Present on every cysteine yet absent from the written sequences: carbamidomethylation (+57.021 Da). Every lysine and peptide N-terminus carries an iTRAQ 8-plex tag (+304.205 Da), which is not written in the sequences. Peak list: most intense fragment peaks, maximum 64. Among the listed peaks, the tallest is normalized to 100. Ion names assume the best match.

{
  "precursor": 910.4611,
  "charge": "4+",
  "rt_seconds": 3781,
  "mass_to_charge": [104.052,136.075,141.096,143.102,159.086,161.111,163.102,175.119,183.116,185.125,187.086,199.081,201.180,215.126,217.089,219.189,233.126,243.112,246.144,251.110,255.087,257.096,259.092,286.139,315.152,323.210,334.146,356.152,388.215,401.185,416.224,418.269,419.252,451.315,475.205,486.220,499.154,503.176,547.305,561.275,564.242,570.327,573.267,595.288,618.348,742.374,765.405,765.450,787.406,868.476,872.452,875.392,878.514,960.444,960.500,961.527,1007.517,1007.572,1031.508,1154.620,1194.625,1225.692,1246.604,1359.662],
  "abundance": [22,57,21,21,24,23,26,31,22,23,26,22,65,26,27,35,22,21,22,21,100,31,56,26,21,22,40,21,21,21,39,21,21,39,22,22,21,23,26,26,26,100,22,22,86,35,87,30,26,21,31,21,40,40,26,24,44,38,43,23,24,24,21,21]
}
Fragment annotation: 175.119 -> y1 +R, 570.327 -> y5, 1031.508 -> y10, 419.252 -> b1 +N, 547.305 -> b2 +Q, 618.348 -> b3 +A, 765.405 -> b4 +F, 878.514 -> b5 +I, 1154.620 -> b7 +EF, 104.052 -> imm M, 136.075 -> imm Y
Possible sequences:
* NQAFIEFADLNQAIAMISYYASSSEPAQVR [90%]
Formula: C155[13C]7H248N41[15N]O51S; Theoretical neutral mass: 3637.8030 Da; Precursor error: +3.4 ppm; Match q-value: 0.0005; Neutral mass: 3637.815 Da

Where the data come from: The sample analysed here came from Arachis hypogaea. Conditions of this sample: run type: fraction series; material: shell; extract: high-pH reversed-phase peptide fraction; itraq channels: mixed treatment conditions. Protein digestion was performed with trypsin. Spectrometer: TripleTOF 5600.